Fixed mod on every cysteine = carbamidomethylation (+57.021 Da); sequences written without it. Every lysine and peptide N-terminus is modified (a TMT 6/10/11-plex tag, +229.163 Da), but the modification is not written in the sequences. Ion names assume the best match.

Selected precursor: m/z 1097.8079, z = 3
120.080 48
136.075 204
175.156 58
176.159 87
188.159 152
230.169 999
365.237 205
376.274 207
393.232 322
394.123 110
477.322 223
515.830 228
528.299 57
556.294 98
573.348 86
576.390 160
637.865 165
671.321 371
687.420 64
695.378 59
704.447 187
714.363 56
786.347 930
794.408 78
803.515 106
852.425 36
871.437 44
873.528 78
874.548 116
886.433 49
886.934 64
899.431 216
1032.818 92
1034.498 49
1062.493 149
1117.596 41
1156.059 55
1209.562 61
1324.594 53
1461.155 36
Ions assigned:
Imm-F	120.080
Imm-Y	136.075
tag ion	230.169
a_1	365.237
y_1	376.274
b_1	393.232
int YDD	394.123
y_2	477.322
y_7 2+	515.830
a_2	528.299
b_2	556.294
y_8 2+	573.348
y_3	576.390
y_9 2+	637.865
b_3	671.321
y_4-NH3	687.420
y_10 2+	695.378
y_4	704.447
b_4	786.347
y_12-H3PO4 2+	794.408
y_5	803.515
a_5	871.437
y_6	874.548
b_5	899.431
a_6	1034.498
b_6	1062.493
b_7	1209.562
b_8	1324.594
First choice: YYDDIYFDS(+79.97)DS(+79.97)EDEDRAVQVTK
P(correct): 99%
Molecular formula: C132[13C]8H207N29[15N]2O56P2
Error: +1.0 ppm
Intensity explained: 87%
Backbone bonds with an ion: 18 of 21
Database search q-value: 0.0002

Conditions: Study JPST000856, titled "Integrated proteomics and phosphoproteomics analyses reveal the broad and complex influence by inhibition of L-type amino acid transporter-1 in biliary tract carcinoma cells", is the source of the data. The sample material stems from Homo sapiens. Sample details: strain: KKU-100; material: biliary tract cancer cells; extract: IMAC phosphopeptide enrichment. Digest: trypsin. The peptides were measured on Q Exactive.